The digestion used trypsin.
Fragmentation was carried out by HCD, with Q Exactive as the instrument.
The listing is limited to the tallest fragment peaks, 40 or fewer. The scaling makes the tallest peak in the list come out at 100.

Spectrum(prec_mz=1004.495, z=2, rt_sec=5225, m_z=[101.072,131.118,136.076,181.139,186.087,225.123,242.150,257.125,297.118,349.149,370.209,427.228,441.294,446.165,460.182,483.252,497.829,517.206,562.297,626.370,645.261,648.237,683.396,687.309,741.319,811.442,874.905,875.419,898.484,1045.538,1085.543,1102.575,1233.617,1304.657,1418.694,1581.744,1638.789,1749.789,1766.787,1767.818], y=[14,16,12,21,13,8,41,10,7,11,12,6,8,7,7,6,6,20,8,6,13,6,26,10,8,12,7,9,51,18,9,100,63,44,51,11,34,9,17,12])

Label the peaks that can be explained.
101.072 = imm Q; 136.076 = imm Y; 181.139 = y1; 186.087 = internal QG; 225.123 = b2-NH3; 242.150 = b2; 257.125 = internal QQ; 349.149 = internal QGY; 370.209 = b3; 427.228 = b4; 441.294 = y3; 626.370 = y5; 683.396 = y6; 687.309 = b6-NH3; 811.442 = y7; 874.905 = y16-H2O++; 875.419 = y16-NH3++; 898.484 = y8; 1045.538 = y9; 1085.543 = y10-NH3; 1102.575 = y10; 1233.617 = y11; 1304.657 = y12; 1418.694 = y13; 1581.744 = y14; 1638.789 = y15; 1749.789 = y16-NH3

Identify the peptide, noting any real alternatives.
LQQGYNAMGFSQGGQFLR[Label:13C(6)] (firm, 99%)